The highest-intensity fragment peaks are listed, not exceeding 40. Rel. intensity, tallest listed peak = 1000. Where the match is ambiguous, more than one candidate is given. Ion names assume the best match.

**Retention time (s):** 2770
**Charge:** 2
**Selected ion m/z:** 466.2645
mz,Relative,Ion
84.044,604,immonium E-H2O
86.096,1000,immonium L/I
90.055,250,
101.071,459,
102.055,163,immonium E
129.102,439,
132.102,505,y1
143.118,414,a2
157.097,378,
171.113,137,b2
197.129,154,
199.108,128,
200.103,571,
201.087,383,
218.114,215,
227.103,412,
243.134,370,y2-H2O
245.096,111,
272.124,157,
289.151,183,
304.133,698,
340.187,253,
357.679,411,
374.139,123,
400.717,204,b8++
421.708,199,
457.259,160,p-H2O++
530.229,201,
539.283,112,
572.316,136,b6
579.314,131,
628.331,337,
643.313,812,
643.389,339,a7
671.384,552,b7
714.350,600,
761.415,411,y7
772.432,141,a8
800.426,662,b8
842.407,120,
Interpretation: GLSRTGVEL, almost certain
PTMs: none; Molecular formula: C39H70N12O14; Theoretical neutral mass: 930.5134 Da; Share of listed intensity explained: 43%; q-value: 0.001; Observed mass: 930.514 Da; Residues the ladder does not order: G1-L2, S3-G6
Probable second peptide in the scan: GVM[Oxidation]PEIAQA (2+, m/z 466.23): 90.055 = y1; 157.097 = b2; 218.114 = y2; 289.151 = y3; 304.133 = b3; 530.229 = b5; 628.331 = y6; 643.313 = b6; 714.350 = b7; 842.407 = b8

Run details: The sample was sourced from Homo sapiens. Recorded for this sample: run type: fraction series; strain: SK-N-MC expressing HLA-A*02:01; material: cells; health: Ewing sarcoma; treatment: interferon gamma; dose: 100 IU/mL; time: 24 h; extract: HLA class I peptides (bb7.2 immunoprecipitation); fraction: 7. Digestion protocol: none (no protease). These are HCD spectra acquired on Orbitrap Fusion.